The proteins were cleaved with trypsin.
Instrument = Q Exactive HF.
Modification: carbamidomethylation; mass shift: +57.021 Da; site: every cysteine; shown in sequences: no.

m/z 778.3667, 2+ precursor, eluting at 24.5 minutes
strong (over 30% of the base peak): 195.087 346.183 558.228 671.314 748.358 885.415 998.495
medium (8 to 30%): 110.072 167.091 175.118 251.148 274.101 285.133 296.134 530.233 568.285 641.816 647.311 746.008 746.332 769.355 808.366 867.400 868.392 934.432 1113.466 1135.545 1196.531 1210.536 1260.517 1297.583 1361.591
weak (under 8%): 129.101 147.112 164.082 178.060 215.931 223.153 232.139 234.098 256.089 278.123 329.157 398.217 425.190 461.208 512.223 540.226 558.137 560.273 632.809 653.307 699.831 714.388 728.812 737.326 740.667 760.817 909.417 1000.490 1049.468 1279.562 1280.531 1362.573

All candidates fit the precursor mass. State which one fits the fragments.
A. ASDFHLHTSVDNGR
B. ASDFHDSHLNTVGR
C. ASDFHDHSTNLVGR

A
The matched b and y ions number 18 for A, 8 for B and 8 for C.

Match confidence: near certain, 99%
Fragment ions: 175.118: y1, 232.139: y2, 346.183: y3, 461.208: y4, 560.273: y5, 647.311: y6, 748.358: y7, 885.415: y8, 998.495: y9, 1135.545: y10, 568.285: y10^2, 641.816: y11^2, 274.101: b3, 558.228: b5, 671.314: b6, 808.366: b7, 909.417: b8, 1210.536: b11, 329.157: y3-NH3, 867.400: y8-H2O, 868.392: y8-NH3, 632.809: y11-H2O^2, 256.089: b3-H2O, 540.226: b5-H2O, 653.307: b6-H2O, 530.233: a5, 769.355: parent-H2O^2, 223.153: HL-CO internal, 251.148: HL internal, 285.133: FH internal, 398.217: FHL internal, 110.072: imm. H